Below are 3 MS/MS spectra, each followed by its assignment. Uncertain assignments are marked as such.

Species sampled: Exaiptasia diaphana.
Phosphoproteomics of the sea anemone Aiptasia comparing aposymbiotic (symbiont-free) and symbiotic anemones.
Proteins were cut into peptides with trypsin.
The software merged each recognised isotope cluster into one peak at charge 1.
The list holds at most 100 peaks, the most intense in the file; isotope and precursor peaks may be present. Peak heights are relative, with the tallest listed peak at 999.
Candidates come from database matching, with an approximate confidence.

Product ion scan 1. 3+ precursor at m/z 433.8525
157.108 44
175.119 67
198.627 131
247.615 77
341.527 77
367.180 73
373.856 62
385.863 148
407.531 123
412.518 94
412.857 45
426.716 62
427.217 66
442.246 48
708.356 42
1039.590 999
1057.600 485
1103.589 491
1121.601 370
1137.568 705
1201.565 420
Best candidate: unidentified

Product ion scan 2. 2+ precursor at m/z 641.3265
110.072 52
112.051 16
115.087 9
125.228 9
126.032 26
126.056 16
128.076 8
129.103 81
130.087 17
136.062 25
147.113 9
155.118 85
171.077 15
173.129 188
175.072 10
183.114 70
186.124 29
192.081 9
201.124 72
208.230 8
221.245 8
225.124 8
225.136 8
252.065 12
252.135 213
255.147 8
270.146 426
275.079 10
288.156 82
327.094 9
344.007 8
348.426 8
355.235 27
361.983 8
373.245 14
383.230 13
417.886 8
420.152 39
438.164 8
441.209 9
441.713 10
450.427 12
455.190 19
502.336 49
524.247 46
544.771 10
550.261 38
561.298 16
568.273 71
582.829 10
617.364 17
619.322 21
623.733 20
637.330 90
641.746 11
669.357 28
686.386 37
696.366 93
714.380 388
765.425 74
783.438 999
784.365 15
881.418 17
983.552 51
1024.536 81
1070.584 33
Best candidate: LSSIPS[Phospho]DNKLK
Reliability: 99%
Modifications: phosphorylation on S6; Matched intensity: 58%; Cleavages seen: 7 of 10; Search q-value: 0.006; Protein match: Endonuclease/exonuclease/phosphatase family domain-containing protein 1 (A0A913XVN5); Stretches of unproven order: L1-S2, N8-L10
Peak identities:
129.103  y_1-H2O
130.087  y_1-NH3
147.113  y_1
173.129  a_2
175.072  int SS
183.114  b_2-H2O
201.124  b_2
270.146  b_3-H2O
288.156  b_3
383.230  b_4-H2O
441.209  y_7^2
441.713  y_7^2 isotope
502.336  y_4
568.273  b_10^2
617.364  y_5
686.386  y_6-H3PO4
783.438  y_7-H3PO4
784.365  y_6
881.418  y_7
983.552  y_9-H3PO4
1070.584  y_10-H3PO4

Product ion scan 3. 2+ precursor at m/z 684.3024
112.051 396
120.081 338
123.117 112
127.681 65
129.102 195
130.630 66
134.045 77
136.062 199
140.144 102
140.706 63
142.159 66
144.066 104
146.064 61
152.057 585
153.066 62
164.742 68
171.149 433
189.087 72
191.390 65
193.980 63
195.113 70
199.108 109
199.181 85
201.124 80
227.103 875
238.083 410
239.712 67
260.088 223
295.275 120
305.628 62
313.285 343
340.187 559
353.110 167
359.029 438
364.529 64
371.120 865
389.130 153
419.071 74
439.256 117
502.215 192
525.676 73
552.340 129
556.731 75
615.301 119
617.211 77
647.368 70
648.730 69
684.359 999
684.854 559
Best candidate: not identified